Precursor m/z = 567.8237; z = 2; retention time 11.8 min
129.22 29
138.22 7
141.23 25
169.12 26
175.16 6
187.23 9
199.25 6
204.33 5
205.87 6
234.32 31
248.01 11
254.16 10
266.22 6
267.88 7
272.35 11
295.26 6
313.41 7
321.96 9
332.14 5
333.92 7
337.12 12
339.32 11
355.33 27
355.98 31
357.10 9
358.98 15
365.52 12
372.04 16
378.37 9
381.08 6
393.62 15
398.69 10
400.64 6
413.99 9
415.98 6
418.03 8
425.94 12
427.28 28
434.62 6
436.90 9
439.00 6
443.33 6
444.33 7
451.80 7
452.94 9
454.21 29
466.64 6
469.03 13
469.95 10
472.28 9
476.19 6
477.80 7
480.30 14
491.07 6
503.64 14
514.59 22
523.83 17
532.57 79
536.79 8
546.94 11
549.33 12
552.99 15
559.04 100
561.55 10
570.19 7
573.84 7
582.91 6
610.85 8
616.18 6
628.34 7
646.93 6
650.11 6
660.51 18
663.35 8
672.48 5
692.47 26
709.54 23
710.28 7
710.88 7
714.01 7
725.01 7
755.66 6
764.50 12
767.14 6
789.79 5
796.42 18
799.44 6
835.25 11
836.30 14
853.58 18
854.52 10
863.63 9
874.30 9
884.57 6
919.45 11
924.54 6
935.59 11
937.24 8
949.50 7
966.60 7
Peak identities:
y1 175.16
y2 272.35
y6 709.54
y6^2 355.33
y7 796.42
y8 853.58
y8^2 427.28
y9 966.60
y10^2 532.57
b2 169.12
b4 339.32
b9 863.63
y6-17 692.47
y9-17 949.50
a2 141.23
a3 or y2-18 254.16
p-18^2 559.04
y8 13C 854.52
Proposed sequence: APLGSPSPRPR, near certain, 99%
Mods: none | Formula: C49H83N17O14 | Calculated mass: 1133.6305 Da | Precursor error: +2.0 ppm | Intensity explained: 35% | Backbone bonds with an ion: 7 of 10 | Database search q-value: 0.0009 | Source protein: A disintegrin and metalloproteinase with thrombospondin motifs 4 (ADAMTS4, O75173) | Position in protein: 198-208 | Observed mass: 1133.633 Da | Stretches of unproven order: P6-R9

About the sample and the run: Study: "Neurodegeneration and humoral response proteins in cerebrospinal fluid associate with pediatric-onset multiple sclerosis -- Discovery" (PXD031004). Sample source (organism): Homo sapiens. Conditions of this sample: material: cerebrospinal fluid; time: first demyelinating attack. Proteins were subjected to digestion with trypsin. Spectrometer: Orbitrap Fusion. Fragments were measured at unit resolution, so match them within 0.5 m/z.